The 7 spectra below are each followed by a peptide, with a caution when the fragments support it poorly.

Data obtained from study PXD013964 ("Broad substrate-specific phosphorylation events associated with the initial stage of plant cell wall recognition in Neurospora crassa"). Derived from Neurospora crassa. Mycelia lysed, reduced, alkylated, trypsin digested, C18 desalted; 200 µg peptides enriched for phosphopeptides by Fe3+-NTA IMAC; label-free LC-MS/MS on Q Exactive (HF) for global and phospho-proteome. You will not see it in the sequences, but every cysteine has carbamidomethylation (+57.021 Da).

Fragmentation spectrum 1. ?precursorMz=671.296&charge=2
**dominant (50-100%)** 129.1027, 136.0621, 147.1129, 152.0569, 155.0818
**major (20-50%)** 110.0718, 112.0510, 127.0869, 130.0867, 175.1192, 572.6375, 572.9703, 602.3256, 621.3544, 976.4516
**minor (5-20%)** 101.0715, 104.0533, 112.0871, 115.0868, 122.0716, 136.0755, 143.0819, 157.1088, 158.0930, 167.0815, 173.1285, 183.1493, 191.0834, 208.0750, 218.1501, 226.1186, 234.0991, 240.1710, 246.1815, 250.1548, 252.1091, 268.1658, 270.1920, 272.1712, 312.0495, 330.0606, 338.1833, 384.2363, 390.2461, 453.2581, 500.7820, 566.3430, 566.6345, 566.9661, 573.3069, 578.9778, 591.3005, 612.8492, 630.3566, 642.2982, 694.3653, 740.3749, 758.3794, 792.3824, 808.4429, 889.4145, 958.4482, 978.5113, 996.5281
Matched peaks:
ion	m/z
y1 +R	175.12
y3 +SK	390.25
y5 +PD	602.33
b2 +GP	155.08
b3 +I	268.17
y1-H2O	157.11
y1-NH3	158.09
y7-H3PO4	758.38
y8-H3PO4	889.41
y9-H3PO4	976.45
b3-H2O	250.15
b7-H3PO4	642.30
a2	127.09
a3	240.17
M immonium	104.05
R-NH3 immonium	112.09
Proposed peptide: GPISMSS[Phospho]PDSKR
Confidence: 0.50
Alternatives: GPISMS[Phospho]SPDSKR (prob. 0.45)
The doubt is over which residue is modified.
Precursor neutral mass: 1340.577 Da

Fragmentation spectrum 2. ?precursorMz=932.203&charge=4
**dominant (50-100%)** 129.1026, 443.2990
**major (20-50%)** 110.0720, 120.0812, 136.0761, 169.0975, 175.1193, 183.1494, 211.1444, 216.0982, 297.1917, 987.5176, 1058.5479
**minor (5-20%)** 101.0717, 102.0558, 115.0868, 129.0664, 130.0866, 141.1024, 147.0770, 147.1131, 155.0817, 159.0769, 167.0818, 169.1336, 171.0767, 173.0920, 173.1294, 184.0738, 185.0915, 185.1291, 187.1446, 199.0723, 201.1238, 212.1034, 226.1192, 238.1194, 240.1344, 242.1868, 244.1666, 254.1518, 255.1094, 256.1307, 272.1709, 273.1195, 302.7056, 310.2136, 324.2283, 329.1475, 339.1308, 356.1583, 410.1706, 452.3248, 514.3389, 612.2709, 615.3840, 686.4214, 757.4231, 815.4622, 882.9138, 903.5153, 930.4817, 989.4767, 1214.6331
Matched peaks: no assignments
Proposed peptide: no peptide assigned
Precursor neutral mass: 3724.783 Da

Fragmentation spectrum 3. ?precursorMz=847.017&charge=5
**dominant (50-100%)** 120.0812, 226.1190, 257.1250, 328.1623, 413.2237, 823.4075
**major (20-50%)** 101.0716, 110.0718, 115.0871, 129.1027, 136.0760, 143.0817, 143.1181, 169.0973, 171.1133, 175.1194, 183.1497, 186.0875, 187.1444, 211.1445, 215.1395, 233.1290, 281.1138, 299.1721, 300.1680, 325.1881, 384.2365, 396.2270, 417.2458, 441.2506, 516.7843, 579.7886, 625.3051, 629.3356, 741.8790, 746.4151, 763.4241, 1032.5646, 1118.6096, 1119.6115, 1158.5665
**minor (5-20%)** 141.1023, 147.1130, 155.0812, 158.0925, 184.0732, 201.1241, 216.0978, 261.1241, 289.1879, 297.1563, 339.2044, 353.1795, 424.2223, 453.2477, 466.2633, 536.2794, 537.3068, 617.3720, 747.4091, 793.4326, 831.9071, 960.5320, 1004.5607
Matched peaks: no assignments
Proposed peptide: unassigned
Precursor neutral mass: 4230.049 Da

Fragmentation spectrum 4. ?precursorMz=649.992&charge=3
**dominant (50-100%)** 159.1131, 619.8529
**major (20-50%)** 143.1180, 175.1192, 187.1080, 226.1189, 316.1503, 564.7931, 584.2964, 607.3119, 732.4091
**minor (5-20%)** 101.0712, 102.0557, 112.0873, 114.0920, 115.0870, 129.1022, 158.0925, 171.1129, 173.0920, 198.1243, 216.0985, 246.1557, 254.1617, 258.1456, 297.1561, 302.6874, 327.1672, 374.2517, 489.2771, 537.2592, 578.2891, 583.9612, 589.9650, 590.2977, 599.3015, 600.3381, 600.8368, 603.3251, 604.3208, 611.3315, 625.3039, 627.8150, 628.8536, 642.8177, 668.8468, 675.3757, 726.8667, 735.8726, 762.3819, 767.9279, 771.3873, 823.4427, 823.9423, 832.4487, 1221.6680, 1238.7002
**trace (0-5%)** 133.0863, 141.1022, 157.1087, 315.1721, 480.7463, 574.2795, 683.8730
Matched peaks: no assignments
Proposed peptide: none found
Precursor neutral mass: 1946.954 Da

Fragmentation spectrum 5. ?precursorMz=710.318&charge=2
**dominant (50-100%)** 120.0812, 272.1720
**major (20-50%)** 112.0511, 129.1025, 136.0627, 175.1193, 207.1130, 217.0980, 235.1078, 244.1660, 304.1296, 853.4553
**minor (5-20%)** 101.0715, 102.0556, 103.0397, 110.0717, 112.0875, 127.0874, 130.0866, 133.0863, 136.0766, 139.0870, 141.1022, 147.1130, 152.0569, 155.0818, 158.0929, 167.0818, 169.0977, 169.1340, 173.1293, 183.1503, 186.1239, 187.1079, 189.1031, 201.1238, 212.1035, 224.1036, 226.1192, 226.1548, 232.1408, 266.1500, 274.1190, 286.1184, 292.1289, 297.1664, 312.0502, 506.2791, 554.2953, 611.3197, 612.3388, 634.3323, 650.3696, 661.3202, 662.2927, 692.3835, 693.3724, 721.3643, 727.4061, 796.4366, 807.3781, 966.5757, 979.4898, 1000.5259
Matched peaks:
ion	m/z
y1 +R	175.12
y2 +P	272.17
y7	807.38
b2 +FS	235.11
y1-NH3	158.09
y6-H3PO4	612.34
y8-H3PO4	796.44
y9-H3PO4	853.46
y10-H3PO4	1000.53
b2-H2O	217.10
b3-H2O	304.13
a2	207.11
precursor-H3PO4++	661.32
int(PG-CO)	127.09
int(PG)	155.08
int(SFG-H2O)	274.12
int(SFG)	292.13
R-NH3 immonium	112.09
F immonium	120.08
Proposed peptide: FSSFGSPGTLS[Phospho]PR
Confidence: 0.75
Alternatives: FSSFGS[Phospho]PGTLSPR (prob. 0.20)
The doubt is over which residue is modified.
Precursor neutral mass: 1418.621 Da

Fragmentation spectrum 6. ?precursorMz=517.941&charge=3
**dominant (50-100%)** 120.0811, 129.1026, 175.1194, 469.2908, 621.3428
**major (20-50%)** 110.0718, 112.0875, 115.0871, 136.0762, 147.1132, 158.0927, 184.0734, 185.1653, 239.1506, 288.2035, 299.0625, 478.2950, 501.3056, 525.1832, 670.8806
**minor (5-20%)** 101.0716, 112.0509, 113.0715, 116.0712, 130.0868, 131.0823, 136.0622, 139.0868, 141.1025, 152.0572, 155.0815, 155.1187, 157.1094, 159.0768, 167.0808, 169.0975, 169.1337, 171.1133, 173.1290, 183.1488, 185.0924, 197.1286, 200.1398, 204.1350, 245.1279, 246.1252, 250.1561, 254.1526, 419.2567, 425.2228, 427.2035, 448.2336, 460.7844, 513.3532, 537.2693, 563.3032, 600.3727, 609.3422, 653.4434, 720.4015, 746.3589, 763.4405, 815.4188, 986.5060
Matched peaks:
ion	m/z
y1 +R	175.12
y2 +L	288.20
y3 +C	448.23
y1-H2O	157.11
y1-NH3	158.09
y9-H3PO4	986.51
y11-H3PO4++	621.34
y12-H3PO4++	670.88
a2	185.17
R-NH3 immonium	112.09
Proposed peptide: LVVRPSAS[Phospho]TICLR
Confidence: 0.60
Alternatives: LVVRPSAST[Phospho]ICLR (prob. 0.20); LVVRPS[Phospho]ASTICLR (prob. 0.15)
The doubt is over which residue is modified.
Precursor neutral mass: 1550.801 Da

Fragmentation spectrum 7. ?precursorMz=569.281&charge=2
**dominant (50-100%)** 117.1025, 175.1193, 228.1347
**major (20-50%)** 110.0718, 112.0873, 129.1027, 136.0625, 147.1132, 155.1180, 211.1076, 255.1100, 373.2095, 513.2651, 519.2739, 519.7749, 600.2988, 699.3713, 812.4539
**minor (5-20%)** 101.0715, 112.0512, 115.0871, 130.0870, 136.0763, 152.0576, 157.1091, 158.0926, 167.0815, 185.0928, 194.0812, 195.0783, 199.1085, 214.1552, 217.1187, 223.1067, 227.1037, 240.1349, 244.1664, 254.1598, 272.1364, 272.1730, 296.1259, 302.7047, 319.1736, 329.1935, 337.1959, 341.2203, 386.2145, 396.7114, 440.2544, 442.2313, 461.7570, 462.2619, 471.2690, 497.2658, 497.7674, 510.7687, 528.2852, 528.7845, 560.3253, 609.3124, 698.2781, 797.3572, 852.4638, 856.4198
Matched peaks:
ion	m/z
y1 +K	147.11
y3 +PE	373.21
y6 +SAS[Phospho]	698.28
b2 +VQ	228.13
b3 +I	341.22
y1-H2O	129.10
y1-NH3	130.09
y4-H3PO4	442.23
y5-H3PO4	513.27
y6-H3PO4	600.30
y7-H3PO4	699.37
y8-H3PO4	812.45
b2-NH3	211.11
Q immonium	101.07
Proposed peptide: VQIVSAS[Phospho]PEK
Confidence: 0.95
Alternatives: none
Monoisotopic mass: 1136.5479 Da | Precursor neutral mass: 1136.547 Da | Residues the ladder does not order: V1-Q2, S5-S7, P8-E9